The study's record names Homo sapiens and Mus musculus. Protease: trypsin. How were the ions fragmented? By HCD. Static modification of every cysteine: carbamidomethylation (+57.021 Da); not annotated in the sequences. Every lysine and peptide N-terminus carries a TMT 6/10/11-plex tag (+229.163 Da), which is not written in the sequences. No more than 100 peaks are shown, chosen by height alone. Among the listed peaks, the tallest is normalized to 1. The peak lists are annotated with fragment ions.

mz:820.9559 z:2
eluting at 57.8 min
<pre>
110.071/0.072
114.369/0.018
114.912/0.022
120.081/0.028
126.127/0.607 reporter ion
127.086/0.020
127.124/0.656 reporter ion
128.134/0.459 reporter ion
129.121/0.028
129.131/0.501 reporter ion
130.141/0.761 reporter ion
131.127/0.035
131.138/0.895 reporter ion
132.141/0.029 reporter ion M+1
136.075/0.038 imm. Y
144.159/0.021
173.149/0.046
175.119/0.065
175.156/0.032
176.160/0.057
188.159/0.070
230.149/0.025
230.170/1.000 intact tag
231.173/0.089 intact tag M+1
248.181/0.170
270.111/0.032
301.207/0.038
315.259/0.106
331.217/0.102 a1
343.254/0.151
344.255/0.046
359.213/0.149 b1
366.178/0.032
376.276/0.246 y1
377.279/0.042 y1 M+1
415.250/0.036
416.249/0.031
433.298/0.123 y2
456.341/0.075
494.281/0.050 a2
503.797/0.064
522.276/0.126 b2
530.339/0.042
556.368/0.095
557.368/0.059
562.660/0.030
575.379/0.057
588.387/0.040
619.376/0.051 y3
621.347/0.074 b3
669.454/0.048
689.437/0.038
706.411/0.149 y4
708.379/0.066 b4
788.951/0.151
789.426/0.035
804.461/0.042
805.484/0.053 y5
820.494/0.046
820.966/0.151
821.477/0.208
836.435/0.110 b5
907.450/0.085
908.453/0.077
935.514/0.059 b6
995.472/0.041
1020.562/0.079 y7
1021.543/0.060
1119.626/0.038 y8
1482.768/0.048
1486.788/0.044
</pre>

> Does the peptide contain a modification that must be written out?
No, none.

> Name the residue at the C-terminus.
That is lysine (K).

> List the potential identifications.
  EYVSQVSWGK 99%

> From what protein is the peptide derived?
Coiled-coil domain-containing protein 8 (CCDC8, Q9H0W5, Homo sapiens), residues 196 to 205 (other genes whose proteins hold it: 1).

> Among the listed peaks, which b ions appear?
b1, b2, b3, b4, b5 and b6.

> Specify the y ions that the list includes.
y1, y2, y3, y4, y5, y7 and y8.